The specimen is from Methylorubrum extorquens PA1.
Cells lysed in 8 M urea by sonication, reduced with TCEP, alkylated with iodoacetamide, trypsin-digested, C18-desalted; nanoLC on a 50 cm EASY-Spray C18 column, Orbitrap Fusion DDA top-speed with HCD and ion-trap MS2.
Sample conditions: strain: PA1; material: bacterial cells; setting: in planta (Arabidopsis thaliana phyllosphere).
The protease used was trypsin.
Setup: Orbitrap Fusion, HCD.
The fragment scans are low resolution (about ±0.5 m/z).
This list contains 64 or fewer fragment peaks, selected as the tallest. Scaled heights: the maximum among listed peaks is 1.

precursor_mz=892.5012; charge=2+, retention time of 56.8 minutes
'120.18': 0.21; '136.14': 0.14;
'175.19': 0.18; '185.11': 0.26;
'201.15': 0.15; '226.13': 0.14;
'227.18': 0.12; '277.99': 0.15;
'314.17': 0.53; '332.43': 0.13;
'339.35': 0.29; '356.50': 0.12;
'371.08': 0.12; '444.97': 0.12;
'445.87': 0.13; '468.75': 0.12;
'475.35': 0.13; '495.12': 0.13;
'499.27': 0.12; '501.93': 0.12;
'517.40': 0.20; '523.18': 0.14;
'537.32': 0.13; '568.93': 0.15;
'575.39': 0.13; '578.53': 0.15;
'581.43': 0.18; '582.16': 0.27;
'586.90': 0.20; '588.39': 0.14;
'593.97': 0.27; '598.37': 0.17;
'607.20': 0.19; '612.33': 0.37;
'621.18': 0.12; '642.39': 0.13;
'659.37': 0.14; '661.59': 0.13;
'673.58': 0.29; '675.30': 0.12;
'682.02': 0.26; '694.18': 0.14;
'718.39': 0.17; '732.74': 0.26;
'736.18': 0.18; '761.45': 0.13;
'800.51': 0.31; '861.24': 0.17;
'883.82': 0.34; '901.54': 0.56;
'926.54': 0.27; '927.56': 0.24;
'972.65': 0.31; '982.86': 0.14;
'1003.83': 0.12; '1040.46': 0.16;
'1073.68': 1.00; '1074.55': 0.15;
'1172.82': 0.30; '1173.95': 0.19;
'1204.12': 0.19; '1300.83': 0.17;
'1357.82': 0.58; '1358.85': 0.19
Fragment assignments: y1 at 175.19, y6 at 673.58, y8 at 901.54, y9 at 972.65, y10 at 1073.68, y10^2 at 537.32, y11 at 1172.82, y11^2 at 586.90, y13 at 1300.83, y14 at 1357.82, y15^2 at 736.18, y16^2 at 800.51, b2 at 185.11, b3 at 314.17, b7 at 612.33, prec-18^2 at 883.82, y10 iso1 at 1074.55, y11 iso1 at 1173.95, y14 iso1 at 1358.85
Suggested sequence: IAEIGGAVTAVEAGELKR
Confidence: 99%
Modifications: none
Precursor error: +2.2 ppm
Intensity explained: 46%
From protein: Protein meaA (KEC54_01200, A0AAX3WFR7)
Protein positions: 367-384
Precursor neutral mass: 1782.988 Da
Residues the ladder does not order: I1-A2, G6-A7, V11-E12, A13-K17